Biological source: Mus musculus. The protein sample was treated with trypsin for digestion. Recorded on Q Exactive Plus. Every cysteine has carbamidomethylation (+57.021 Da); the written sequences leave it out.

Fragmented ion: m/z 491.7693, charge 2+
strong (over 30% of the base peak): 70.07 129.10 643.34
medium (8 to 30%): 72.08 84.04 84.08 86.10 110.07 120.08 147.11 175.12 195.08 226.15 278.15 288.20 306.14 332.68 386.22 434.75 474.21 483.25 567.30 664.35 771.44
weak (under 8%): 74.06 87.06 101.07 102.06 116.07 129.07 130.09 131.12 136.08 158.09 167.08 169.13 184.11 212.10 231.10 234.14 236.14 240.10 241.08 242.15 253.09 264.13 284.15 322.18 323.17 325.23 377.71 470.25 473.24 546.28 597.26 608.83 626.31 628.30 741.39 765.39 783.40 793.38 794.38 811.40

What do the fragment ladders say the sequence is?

The precursor, m/z 491.7693 with charge state 2+, has neutral mass 981.524 Da.

Reading the y ions from the C-terminus, with water plus a proton (19.018) as the start:
y1 175.12: +156.10 = R
y2 288.20: +113.08 = L/I
y4 546.28: +258.08 = perhaps E + E
y5 643.34: +97.06 = P
y6 771.44: +128.10 = K
Between the last y ion and the whole peptide (MH+): 211.09 = a gap, perhaps N + P

These singly charged ions give only part of the sequence: [211.09 Da]KP[258.08 Da]LR. Mass does not tell L from I, so L stands for either.

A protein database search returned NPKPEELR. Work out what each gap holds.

The gap of 211.09 is NP, calculated 211.096.
The gap of 258.08 is EE, calculated 258.085.
Whole peptide: calculated 981.524 Da, measured 981.524.

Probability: 0.99
Annotated peaks: 643.34 (y5), 70.07 (imm(P)), 86.10 (imm(L/I)), 175.12 (y1), 226.15 (int PK), 84.08 (imm(K-NH3)), 288.20 (y2), 195.08 (b2-NH3), 483.25 (prec-NH3^2), 386.22 (y6^2), 434.75 (y7^2), 84.04 (imm(E-H2O)), 771.44 (y6), 184.11 (a2), 323.17 (b3-NH3), 212.10 (b2), 102.06 (imm(E)), 322.18 (y5^2), 87.06 (a1), 546.28 (y4), 377.71 (y6-NH3^2), 626.31 (y5-NH3), 158.09 (y1-NH3)
Likely co-fragmented peptide: EEAERPVPPASHR, charge 3, m/z 492.25; its peaks: 470.25 (y4), 567.30 (y5), 664.35 (y6), 811.40 (b7)